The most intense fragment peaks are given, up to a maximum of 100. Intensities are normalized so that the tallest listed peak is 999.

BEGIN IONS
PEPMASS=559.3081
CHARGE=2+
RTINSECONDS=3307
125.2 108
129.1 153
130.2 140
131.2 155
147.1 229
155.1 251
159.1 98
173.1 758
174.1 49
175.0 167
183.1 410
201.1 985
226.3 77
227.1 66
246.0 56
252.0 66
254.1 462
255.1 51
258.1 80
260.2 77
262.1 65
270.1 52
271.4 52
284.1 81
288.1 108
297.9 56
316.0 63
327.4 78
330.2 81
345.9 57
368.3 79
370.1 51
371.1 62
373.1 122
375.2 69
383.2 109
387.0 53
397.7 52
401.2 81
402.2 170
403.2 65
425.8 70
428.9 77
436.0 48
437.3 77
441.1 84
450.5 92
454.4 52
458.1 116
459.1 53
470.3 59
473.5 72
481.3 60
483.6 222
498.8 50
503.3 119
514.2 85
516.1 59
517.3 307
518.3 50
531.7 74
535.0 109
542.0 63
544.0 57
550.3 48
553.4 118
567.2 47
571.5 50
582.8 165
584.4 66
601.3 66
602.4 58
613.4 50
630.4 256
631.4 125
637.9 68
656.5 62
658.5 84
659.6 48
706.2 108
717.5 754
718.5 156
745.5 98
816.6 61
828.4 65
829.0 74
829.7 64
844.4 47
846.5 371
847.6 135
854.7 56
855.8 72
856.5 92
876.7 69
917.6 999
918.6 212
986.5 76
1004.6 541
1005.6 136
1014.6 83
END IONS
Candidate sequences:
1. LSAESLDAALK	0.99
PTMs: none
Formula: C48H84N12O18
Precursor error: -0.9 ppm
Share of listed intensity explained: 57%
Protein's organism: Methylorubrum extorquens
Observed mass: 1116.602 Da
Residues whose order the peaks leave open: none
What each peak is: y1-H2O 129.1, y1 147.1, a2 173.1, b2-H2O 183.1, b2 201.1, b3-H2O 254.1, y2 260.2, b4-H2O 383.2, b4 401.2, y4 402.2, y4 13C 403.2, b5-H2O 470.3, y5 517.3, y5 13C 518.3, b6 601.3, y6-NH3 613.4, y6 630.4, y6 13C 631.4, y7 717.5, y7 13C 718.5, y8-H2O 828.4, y8 846.5, y8 13C 847.6, y9 917.6, y9 13C 918.6, y10-H2O 986.5, y10 1004.6, y10 13C 1005.6

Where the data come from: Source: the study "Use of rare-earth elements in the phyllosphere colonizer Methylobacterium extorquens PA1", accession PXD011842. The biological material was derived from Methylorubrum extorquens PA1. Recorded for this sample: strain: PA1; material: bacterial cells. Proteins were subjected to digestion with trypsin. The fragmentation method was HCD, and the measurements were made on Orbitrap Fusion. The fragment scans are low resolution (about ±0.5 m/z).